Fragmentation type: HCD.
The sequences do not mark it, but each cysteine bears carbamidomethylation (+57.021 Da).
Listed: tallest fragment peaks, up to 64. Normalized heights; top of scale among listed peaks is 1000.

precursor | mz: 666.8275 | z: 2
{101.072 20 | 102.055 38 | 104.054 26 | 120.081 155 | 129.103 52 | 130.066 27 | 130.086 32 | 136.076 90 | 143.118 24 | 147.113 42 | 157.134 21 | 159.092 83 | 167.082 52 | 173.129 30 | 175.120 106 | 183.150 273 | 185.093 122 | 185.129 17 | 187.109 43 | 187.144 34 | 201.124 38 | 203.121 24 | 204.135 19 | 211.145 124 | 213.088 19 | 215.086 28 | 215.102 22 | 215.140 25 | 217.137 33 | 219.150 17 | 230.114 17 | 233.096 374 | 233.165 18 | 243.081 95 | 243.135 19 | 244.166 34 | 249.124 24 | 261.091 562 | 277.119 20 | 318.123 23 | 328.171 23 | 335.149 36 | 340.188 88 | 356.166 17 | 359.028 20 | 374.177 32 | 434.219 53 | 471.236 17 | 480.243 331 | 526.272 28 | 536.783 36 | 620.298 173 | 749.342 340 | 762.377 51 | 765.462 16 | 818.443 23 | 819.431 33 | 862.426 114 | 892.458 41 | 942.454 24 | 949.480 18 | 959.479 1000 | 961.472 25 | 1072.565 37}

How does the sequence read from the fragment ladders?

Neutral precursor mass: 1331.640 Da, from m/z 666.8275 at charge 2+.

y fragments, read from the C-terminus, starting with one water and one proton (19.018):
y1 175.120: +156.102 = R
y2 335.149: +160.029 = C(+57.02)
y3 434.219: +99.070 = V
y4 620.298: +186.079 = W
y5 749.342: +129.044 = E
y6 862.426: +113.084 = L/I
y7 959.479: +97.053 = P
y8 1072.565: +113.086 = L/I
Beyond the last y ion, up to the whole peptide (MH+): 260.08 = tentatively E + M, order unknown

b ladder (N-terminus first), start = proton (1.007):
b2 261.091: +260.084 = tentatively E + M, order unknown
b3 374.177: +113.086 = L/I

So far the sequence reads (260.084 Da)LPLEWVCR, with masses in place of the unread parts. Any L could be I.

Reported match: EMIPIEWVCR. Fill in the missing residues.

260.084 Da is EM, whose residues add up to 260.083.
Total: 1331.637 Da calculated, 1331.640 Da from the precursor.

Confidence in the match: 0.99
Marked peaks:
175.120	y1
335.149	y2
434.219	y3
620.298	y4
749.342	y5
862.426	y6
959.479	y7
480.243	y7++
1072.565	y8
536.783	y8++
261.091	b2
374.177	b3
318.123	y2-NH3
942.454	y7-NH3
243.081	b2-H2O
356.166	b3-H2O
102.055	a1
233.096	a2
183.150	int. IP-CO
211.145	int. IP
215.140	int. IE-CO
243.135	int. IE
340.188	int. PIE
104.054	Imm-M
159.092	Imm-W